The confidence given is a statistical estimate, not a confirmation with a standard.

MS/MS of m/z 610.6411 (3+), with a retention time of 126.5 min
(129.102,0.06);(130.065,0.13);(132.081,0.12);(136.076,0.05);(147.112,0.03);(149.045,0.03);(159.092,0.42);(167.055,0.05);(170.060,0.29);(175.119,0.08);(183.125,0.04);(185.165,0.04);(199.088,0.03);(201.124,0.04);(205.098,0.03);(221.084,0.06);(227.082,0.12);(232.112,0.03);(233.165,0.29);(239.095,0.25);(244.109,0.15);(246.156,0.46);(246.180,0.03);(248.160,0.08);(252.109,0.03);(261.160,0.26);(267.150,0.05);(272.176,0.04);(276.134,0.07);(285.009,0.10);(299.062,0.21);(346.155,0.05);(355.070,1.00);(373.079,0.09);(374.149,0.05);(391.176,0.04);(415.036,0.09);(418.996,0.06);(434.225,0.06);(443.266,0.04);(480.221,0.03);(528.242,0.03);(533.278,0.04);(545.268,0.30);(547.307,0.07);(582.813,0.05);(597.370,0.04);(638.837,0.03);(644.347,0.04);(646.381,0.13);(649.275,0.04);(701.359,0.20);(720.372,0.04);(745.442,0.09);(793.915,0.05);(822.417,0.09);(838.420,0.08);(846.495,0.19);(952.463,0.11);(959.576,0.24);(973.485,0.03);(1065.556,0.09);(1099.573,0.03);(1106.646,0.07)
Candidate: WGFFQVLNHGVPSDAR (near certain, 99%)
Modified residues: none; Precursor error: +0.3 ppm; Share of listed intensity explained: 32%; Bonds covered: 12 of 15; Precursor neutral mass: 1828.901 Da; Residues the ladder does not order: F4-Q5, P12-D14
Labelled peaks:
ion	m/z
y2	246.156
W immonium	159.092
y5	545.268
y7	701.359
b2	244.109
y9	952.463
y15^2	822.417
y10	1065.556
y8	838.420
y1	175.119
y14^2	793.915
y11^2	582.813
y13^2	720.372
b3	391.176
b5-NH3	649.275
y10^2	533.278
y6	644.347
y5-NH3	528.242
Apparently also in the isolation window: IFLTVVLADTK, charge 2, m/z 610.37; its peaks: y1 147.112, y2 248.160, b2 261.160, y4 434.225, y5 547.307, y6 646.381, y8 846.495, y9 959.576, y10 1106.646

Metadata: The sample is from Arabidopsis thaliana. The study asks which proteins are near the Arabidopsis FRIENDLY (FMT) protein during translation, using TurboID proximity labelling. Seedlings expressing Turbo-FMT or the Turbo-YFP control were labelled with biotin, with or without prior cycloheximide to block translation. Biotinylated proteins were purified and identified by LC-MS/MS. Proteins were subjected to digestion with trypsin. Acquisition was done on Q Exactive Plus.